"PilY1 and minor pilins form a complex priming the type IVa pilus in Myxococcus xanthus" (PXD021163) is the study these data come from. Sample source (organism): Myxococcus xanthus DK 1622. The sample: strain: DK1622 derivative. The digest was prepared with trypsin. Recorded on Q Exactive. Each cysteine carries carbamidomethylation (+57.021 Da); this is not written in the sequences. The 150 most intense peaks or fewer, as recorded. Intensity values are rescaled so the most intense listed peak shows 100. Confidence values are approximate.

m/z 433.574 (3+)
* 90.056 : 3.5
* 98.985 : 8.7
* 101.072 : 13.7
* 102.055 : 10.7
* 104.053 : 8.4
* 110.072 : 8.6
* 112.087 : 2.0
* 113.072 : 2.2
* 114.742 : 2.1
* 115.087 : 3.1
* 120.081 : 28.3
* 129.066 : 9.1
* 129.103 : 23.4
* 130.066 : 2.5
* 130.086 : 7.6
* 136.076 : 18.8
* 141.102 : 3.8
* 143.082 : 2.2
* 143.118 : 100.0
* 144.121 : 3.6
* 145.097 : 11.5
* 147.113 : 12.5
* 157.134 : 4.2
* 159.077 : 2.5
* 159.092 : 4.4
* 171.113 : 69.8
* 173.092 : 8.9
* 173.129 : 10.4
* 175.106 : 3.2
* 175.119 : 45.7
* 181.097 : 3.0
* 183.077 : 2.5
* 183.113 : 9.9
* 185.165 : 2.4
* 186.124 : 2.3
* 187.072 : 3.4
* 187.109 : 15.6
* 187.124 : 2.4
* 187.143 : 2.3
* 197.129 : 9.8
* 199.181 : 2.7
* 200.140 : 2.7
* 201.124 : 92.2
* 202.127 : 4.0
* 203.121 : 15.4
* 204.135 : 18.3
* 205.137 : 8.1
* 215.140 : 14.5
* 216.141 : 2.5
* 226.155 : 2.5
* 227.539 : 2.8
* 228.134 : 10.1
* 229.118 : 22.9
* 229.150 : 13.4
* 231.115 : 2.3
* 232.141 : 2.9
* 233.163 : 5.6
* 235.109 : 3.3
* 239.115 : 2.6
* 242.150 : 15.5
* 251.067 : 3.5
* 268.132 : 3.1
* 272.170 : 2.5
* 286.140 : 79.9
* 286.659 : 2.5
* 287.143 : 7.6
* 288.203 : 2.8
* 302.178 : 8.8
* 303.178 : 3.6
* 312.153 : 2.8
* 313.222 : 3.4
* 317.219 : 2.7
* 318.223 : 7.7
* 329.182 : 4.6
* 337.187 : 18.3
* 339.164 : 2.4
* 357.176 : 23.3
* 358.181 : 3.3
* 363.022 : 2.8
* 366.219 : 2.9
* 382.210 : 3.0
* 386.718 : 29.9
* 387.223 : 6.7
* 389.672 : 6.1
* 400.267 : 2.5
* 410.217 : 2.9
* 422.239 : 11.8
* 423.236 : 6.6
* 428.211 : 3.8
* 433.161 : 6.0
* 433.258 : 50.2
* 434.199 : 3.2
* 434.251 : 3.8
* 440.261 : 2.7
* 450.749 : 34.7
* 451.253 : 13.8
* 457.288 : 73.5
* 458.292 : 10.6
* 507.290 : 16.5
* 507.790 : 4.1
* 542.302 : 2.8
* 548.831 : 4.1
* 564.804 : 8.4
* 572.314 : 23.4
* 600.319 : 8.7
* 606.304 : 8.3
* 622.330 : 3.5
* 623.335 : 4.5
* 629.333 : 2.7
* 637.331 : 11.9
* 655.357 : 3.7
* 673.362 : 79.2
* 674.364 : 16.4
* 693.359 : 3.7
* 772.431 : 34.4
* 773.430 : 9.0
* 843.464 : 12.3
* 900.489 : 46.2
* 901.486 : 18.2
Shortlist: {"VADLGAVTDGPKR": 0.99}
Modifications: none
Monoisotopic mass: 1297.6990 Da
Bonds covered: 11 of 12
Protein: Oligopeptide transporter, OPT family (MXAN_3356, Q1D720)
Protein positions: 579-591
Stretches of unproven order: P11-K12
Ion assignments: y1 = 175.119 | y3 = 400.267 | y4 = 457.288 | y4²⁺ = 229.150 | y5 = 572.314 | y5²⁺ = 286.659 | y6 = 673.362 | y6²⁺ = 337.187 | y7 = 772.431 | y7²⁺ = 386.718 | y8 = 843.464 | y8²⁺ = 422.239 | y9 = 900.489 | y9²⁺ = 450.749 | y10²⁺ = 507.290 | y11²⁺ = 564.804 | y12²⁺ = 600.319 | b2 = 171.113 | b3 = 286.140 | y4-NH3 = 440.261 | y6-H2O = 655.357 | b3-H2O = 268.132 | a2 = 143.118 | int. GA-CO = 101.072 | int. GA = 129.066 | int. AD-CO = 159.077 | int. VT-CO = 173.129 | int. VT-H2O = 183.113 | int. AD = 187.072 | int. VT = 201.124 | int. PK = 226.155 | int. GAV = 228.134 | int. DL = 229.118 | int. LGA = 242.150 | int. GAVT = 329.182 | int. ADLG = 357.176 | Imm-R-NH3 = 112.087 | a2+i = 144.121 | int. VT+i = 202.127 | b3+i = 287.143 | int. ADLG+i = 358.181 | y7²⁺+i = 387.223 | y9²⁺+i = 451.253 | y4+i = 458.292 | y10²⁺+i = 507.790 | y6+i = 674.364 | y7+i = 773.430 | y9+i = 901.486